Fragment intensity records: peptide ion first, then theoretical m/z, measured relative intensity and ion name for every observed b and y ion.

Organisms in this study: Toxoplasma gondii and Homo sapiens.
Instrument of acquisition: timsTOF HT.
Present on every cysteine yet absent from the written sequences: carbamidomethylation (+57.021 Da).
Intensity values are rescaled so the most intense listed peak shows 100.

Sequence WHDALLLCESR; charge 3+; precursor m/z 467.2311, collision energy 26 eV
324.146	50 [b_2],
391.194	100 [y_3],
510.210	40 [b_4],
551.224	94 [y_4],
623.294	68 [b_5],
664.308	68 [y_5],
736.378	65 [b_6],
777.392	74 [y_6],
849.462	44 [b_7]

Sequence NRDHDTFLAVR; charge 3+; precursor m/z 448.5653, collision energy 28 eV
271.151	32 [b_2],
319.636	30 [b_5²⁺],
345.224	100 [y_3],
370.160	53 [b_6²⁺],
386.178	20 [b_3],
443.694	23 [b_7²⁺],
458.309	86 [y_4],
500.236	34 [b_8²⁺],
523.237	34 [b_4],
605.377	25 [y_5],
638.264	37 [b_5],
706.425	32 [y_6],
739.312	35 [b_6],
821.452	23 [y_7],
886.380	25 [b_7]

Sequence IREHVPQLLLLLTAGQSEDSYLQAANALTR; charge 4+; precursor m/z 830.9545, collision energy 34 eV
422.735	100 [y_8²⁺],
430.741	77 [b_7²⁺],
460.288	47 [y_4],
479.277	81 [y_9²⁺],
543.825	74 [b_9²⁺],
574.331	52 [y_5],
600.367	55 [b_10²⁺],
635.362	50 [b_5],
645.368	71 [y_6],
656.909	50 [b_11²⁺],
713.451	81 [b_12²⁺],
716.405	44 [y_7],
828.004	56 [b_15²⁺],
833.905	74 [y_15²⁺],
844.464	81 [y_8],
862.416	47 [y_16²⁺],
897.935	69 [y_17²⁺],
935.549	50 [b_17²⁺],
957.548	60 [y_9],
1005.000	79 [y_19²⁺],
1061.542	52 [y_20²⁺],
1101.100	63 [b_20²⁺],
1231.168	56 [y_23²⁺],
1239.174	48 [b_22²⁺],
1322.670	47 [y_12]

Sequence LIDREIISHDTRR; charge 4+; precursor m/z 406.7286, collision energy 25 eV
216.638	72 [y_3²⁺],
342.680	54 [y_5²⁺],
370.719	51 [b_6²⁺],
386.196	100 [y_6²⁺],
432.268	50 [y_3],
442.738	39 [y_7²⁺],
499.281	78 [y_8²⁺],
547.295	70 [y_4],
563.802	49 [y_9²⁺],
596.820	92 [b_10²⁺],
627.346	41 [b_5],
740.430	88 [b_6]